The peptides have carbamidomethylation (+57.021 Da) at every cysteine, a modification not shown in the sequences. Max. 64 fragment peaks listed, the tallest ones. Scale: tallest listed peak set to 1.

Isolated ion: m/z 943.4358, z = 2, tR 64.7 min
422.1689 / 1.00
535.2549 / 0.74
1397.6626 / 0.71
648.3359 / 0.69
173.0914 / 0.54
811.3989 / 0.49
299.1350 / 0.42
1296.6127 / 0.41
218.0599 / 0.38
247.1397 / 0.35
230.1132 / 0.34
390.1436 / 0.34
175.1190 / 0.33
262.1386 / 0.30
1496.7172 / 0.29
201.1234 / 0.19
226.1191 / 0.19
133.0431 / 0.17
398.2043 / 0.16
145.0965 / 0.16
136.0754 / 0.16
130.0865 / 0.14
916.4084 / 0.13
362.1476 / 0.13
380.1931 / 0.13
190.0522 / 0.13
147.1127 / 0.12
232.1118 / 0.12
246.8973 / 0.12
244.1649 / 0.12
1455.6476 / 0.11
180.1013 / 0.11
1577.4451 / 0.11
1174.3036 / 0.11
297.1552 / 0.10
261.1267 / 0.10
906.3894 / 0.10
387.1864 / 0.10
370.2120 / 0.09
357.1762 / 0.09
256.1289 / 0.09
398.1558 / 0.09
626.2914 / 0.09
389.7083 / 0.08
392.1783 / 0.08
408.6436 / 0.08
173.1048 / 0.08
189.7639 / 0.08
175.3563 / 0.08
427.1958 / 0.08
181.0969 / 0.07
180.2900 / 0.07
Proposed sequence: TAGCVTGGEEIYLLCDK
Confidence in the match: very strong, 99%
Theoretical neutral mass: 1884.8598 Da | Mass error: -1.4 ppm | Bond coverage: 11 of 16 | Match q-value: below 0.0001 | Organism: Homo sapiens
Fragment assignments:
  130.0865 y1-17
  133.0431 imm. C(cam)
  136.0754 imm. Y
  145.0965 a2
  147.1127 y1
  173.0914 b2
  201.1234 int(VT)
  218.0599 int(GC)
  230.1132 b3
  262.1386 y2
  362.1476 a4
  390.1436 b4
  422.1689 y3
  535.2549 y4
  648.3359 y5
  811.3989 y6
  1296.6127 y11
  1397.6626 y12
  1496.7172 y13

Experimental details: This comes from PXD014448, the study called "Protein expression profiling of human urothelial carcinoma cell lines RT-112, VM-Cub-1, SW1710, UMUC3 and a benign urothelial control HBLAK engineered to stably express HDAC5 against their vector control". Source organism: Homo sapiens. The study examines how stable lentiviral overexpression of HDAC5 changes the proteome of four urothelial carcinoma cell lines (RT112, VM-Cub-1, SW1710, UM-UC-3), each compared with its vector-only control. A benign immortalized urothelial cell line (HBLAK) with vector only was included as a non-cancerous reference. The sample: strain: RT-112; material: cultured cells; genotype: empty vector control; health: urothelial carcinoma; medium: DMEM GlutaMAX with 10% fetal calf serum. Proteins were cut into peptides with trypsin. Note that the data were acquired on Q Exactive with HCD fragmentation.